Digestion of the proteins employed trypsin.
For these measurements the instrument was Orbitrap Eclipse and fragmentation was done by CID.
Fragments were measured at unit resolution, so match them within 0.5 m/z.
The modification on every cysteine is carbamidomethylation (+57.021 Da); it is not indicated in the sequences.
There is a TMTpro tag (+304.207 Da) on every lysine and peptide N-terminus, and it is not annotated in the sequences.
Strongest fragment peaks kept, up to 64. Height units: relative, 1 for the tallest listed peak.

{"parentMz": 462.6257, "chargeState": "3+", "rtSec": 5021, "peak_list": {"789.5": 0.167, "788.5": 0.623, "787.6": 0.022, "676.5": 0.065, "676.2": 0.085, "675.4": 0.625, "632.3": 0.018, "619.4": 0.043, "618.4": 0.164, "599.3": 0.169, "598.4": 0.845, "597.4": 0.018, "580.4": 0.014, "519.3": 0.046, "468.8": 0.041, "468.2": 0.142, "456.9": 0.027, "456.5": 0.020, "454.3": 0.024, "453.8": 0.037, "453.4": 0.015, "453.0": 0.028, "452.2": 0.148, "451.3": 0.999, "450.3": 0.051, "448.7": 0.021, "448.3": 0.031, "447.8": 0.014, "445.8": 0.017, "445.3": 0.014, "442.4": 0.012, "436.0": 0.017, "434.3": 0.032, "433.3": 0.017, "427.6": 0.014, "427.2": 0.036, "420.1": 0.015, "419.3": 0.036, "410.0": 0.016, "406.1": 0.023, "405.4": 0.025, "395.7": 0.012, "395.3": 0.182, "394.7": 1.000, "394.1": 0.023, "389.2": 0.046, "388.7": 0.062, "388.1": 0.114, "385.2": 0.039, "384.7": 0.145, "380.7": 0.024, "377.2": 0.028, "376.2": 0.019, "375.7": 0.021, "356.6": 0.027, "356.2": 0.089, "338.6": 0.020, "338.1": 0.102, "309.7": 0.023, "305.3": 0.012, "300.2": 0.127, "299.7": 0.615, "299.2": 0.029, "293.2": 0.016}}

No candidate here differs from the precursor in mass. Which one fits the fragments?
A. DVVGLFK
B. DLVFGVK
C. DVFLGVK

A, peptide DVVGLFK. Compare the matched b and y ions: 11 for A, 4 for B and 4 for C.

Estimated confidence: very strong, 99%
Peak identities:
* 451.3 = y1
* 598.4 = y2
* 299.7 = y2²⁺
* 356.2 = y3²⁺
* 384.7 = y4²⁺
* 519.3 = b2
* 618.4 = b3
* 675.4 = b4
* 338.1 = b4²⁺
* 788.5 = b5
* 394.7 = b5²⁺
* 468.2 = b6²⁺
* 452.2 = y1 M+1
* 599.3 = y2 M+1
* 619.4 = b3 M+1
* 676.2 = b4 M+1
* 789.5 = b5 M+1